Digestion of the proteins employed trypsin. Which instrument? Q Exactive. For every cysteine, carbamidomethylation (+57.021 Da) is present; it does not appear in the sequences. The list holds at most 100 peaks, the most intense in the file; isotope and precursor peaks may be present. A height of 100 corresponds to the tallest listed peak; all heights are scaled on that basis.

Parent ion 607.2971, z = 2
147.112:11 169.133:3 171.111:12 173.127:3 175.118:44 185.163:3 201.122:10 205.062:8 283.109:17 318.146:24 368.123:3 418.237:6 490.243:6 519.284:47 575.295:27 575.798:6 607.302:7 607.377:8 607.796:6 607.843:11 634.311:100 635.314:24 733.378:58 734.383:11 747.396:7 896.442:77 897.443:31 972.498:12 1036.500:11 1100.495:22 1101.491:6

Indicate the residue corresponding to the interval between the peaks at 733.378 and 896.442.
The spacing of 163.064 matches tyrosine (Y), whose residue mass is 163.063.

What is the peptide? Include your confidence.
IGM[Oxidation]YVDTSGVR
Match confidence: secure

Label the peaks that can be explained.
  171.111 b2
  175.118 y1
  205.062 int(GM[Oxidation])
  318.146 b3
  368.123 int(GM[Oxidation]Y)
  418.237 y4
  519.284 y5
  575.295 precursor-CH4SO^2
  575.798 precursor-CH4SO^2 13C
  634.311 y6
  635.314 y6 13C
  733.378 y7
  734.383 y7 13C
  896.442 y8
  897.443 y8 13C
  1036.500 y10-CH4SO
  1100.495 y10
  1101.491 y10 13C